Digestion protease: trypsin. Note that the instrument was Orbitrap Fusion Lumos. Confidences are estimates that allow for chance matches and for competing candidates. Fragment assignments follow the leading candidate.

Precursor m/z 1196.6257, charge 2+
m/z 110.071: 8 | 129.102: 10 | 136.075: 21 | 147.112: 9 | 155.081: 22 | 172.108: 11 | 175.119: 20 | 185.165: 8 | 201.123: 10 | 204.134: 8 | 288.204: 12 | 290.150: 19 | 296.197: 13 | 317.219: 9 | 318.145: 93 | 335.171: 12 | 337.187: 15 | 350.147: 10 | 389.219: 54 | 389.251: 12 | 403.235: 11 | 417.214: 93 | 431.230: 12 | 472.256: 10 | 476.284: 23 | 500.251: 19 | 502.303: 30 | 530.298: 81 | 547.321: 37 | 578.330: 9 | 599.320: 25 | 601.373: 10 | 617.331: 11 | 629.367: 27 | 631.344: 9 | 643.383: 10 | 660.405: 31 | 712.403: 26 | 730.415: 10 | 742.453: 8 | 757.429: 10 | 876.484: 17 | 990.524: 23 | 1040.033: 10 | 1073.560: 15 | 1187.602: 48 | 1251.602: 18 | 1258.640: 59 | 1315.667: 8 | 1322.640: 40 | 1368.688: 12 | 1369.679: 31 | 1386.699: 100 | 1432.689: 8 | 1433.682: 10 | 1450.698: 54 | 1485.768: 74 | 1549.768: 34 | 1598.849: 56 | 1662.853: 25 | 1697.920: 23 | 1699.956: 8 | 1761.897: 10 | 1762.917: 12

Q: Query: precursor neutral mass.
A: 2391.237 Da, which is the difference m/z − 1.00728 multiplied by 2.

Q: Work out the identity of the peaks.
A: 175.119 (y1 +R); 288.204 (y2 +L); 389.251 (y3 +T); 476.284 (y4 +S); 547.321 (y5 +A); 660.405 (y6 +I); 876.484 (y8 +SE); 990.524 (y9 +N); 1251.602 (y11 +NM(+15.99)); 1322.640 (y12 +A); 1450.698 (y13 +Q); 1549.768 (y14 +V); 1662.853 (y15 +L); 1040.033 (y19++); 201.123 (b2 +LS); 631.344 (b6); 730.415 (b7 +V); 530.298 (y5-NH3); 643.383 (y6-NH3); 1073.560 (y10-CH4SO); 1187.602 (y11-CH4SO); 1258.640 (y12-CH4SO); 1386.699 (y13-CH4SO); 1432.689 (y13-H2O); 1433.682 (y13-NH3); 1485.768 (y14-CH4SO); 1598.849 (y15-CH4SO); 1697.920 (y16-CH4SO); 296.197 (b3-H2O); 712.403 (b7-H2O); 318.145 (int PGY); 417.214 (int PGYV); 431.230 (int LPGY); 629.367 (int PGYVLV); 136.075 (Y immonium)

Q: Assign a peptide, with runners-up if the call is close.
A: LSLPGYVLVQANM(+15.99)NSEIASTLR
P(correct): 99%

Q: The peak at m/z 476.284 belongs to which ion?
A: m/z 476.284 represents y4, namely the last 4 residues (STLR), charge 1+.

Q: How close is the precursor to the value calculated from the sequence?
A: Compared with the calculated m/z (1196.6307), the error amounts to -4.2 ppm.

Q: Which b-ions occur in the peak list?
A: b2, b6 and b7.

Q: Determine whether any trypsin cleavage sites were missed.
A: No.